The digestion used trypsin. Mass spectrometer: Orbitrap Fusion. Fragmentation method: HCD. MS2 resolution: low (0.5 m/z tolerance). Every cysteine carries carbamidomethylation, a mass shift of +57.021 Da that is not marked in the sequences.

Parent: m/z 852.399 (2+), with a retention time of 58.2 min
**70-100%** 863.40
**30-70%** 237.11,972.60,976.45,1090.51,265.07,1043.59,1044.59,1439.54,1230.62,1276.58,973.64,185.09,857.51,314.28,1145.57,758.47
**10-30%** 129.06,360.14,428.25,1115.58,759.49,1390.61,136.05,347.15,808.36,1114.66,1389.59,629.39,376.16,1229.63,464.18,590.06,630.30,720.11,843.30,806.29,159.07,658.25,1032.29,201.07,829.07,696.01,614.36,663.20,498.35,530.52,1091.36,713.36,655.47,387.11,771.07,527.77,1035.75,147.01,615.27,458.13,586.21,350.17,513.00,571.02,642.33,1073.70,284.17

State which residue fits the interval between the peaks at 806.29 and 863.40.
A gap of 57.11 fits glycine (G), residue mass 57.02.

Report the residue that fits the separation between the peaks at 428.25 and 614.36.
Measured gap 186.11 versus residue mass 186.08: a match to tryptophan (W).

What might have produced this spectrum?
TYYWNLGSEVDTQK [99%]

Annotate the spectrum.
y8 863.40, a2 237.11, y9 976.45, y10 1090.51, b2 265.07, y12 1439.54, y11 1276.58, y1-H2O 129.06, b3 428.25, imm Y 136.05, y3 376.16, precursor-H2O++ 843.30, y7 806.29, imm W 159.07, b4 614.36, y10 13C 1091.36, y1 147.01, a4 586.21

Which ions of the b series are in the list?
b2, b3 and b4.

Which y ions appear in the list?
y1, y3, y7, y8, y9, y10, y11 and y12.